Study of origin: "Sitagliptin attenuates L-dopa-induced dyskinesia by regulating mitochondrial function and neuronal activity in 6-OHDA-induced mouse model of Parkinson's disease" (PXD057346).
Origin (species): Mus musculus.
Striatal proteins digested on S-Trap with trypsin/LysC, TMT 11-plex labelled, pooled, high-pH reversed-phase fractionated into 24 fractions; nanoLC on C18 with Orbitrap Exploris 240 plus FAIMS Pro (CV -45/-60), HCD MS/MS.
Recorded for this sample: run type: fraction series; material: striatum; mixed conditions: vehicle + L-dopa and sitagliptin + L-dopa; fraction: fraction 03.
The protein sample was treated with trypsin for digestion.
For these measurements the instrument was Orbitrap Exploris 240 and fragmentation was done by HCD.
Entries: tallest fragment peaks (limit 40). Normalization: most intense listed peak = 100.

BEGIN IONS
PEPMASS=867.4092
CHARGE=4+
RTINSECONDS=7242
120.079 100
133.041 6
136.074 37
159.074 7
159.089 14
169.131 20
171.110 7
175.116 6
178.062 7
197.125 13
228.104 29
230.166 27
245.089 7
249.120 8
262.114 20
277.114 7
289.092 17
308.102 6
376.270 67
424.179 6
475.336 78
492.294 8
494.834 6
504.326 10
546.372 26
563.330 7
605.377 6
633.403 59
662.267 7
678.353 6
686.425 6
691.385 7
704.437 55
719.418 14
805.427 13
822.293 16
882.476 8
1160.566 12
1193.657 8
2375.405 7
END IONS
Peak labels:
  376.270 y1
  475.336 y2
  546.372 y3
  633.403 y4
  704.437 y5
  262.114 b2
  662.267 b6
  822.293 b7
  686.425 y5-H2O
  245.089 b2-NH3
  159.074 internal TG
  169.131 internal PV-CO
  171.110 internal GL
  197.125 internal PV
  249.120 internal FE-CO
  277.114 internal FE
  289.092 internal C[+57.0215]Q
  308.102 internal FC[+57.0215]
  424.179 internal FEF
  120.079 imm F
  133.041 imm C(cam)
  230.166 cleaved tag
Putative peptide: FNVGEDC[+57.0215]PVFDGLFEFC[+57.0215]QLSTGGSVASAVK[+229.1629] 90%
Modifications: carbamidomethylation on C7, carbamidomethylation on C17 and a TMT 6/10/11-plex tag on K30
Precursor error: -10.0 ppm
Organism: Mus musculus
Stretches of unproven order: F1-N2, V3-D6, P8-V25